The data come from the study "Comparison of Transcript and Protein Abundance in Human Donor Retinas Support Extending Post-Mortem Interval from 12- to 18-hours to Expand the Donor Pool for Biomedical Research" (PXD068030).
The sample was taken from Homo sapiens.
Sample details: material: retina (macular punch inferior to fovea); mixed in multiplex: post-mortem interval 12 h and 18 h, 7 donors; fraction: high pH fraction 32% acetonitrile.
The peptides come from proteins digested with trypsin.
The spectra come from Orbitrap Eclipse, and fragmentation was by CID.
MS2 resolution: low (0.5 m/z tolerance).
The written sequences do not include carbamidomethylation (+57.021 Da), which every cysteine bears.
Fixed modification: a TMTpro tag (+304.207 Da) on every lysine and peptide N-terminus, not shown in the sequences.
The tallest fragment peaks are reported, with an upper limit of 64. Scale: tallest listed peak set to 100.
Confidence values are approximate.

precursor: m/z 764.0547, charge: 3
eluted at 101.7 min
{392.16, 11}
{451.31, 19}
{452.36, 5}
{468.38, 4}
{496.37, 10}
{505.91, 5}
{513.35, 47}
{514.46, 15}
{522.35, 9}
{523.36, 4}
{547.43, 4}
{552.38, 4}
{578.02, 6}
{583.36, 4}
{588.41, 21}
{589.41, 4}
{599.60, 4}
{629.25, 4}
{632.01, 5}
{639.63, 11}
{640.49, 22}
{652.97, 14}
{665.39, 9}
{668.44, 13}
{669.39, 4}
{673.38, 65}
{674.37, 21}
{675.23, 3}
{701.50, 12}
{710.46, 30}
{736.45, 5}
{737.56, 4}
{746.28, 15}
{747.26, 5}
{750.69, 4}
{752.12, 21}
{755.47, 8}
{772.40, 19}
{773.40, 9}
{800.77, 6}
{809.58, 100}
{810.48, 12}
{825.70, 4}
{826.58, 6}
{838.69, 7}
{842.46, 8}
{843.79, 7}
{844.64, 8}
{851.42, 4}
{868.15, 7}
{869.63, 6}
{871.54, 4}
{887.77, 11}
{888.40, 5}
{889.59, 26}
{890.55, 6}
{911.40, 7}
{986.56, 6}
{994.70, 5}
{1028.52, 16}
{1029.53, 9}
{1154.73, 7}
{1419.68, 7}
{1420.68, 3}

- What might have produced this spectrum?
  SYLSSWFEDVVCPIQR
Probability: 99%

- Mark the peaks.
  809.58 [b11++]; 673.38 [y5+]; 513.35 [y4+]; 710.46 [b9++]; 889.59 [b12++]; 640.49 [a3+]; 588.41 [b7++]; 674.37 [y5+ M+1]; 772.40 [y6+]; 1028.52 [b6+]; 514.46 [y4+ M+1]; 652.97 [b8++]; 668.44 [b3+]; 701.50 [b9-H2O++]; 392.16 [b1+]; 496.37 [y4-NH3+]; 773.40 [y6+ M+1]; 1029.53 [b6+ M+1]; 755.47 [b4+]; 842.46 [b5+]; 1419.68 [b9+]; 986.56 [y8+]; 994.70 [b14++]; 632.01 [y10++]; 871.54 [y7+]; 669.39 [b3+ M+1]; 1420.68 [b9+ M+1]

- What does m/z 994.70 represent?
  What appears at m/z 994.70 is b14++, namely the first 14 residues (SYLSSWFEDVVCPI), charge 2+.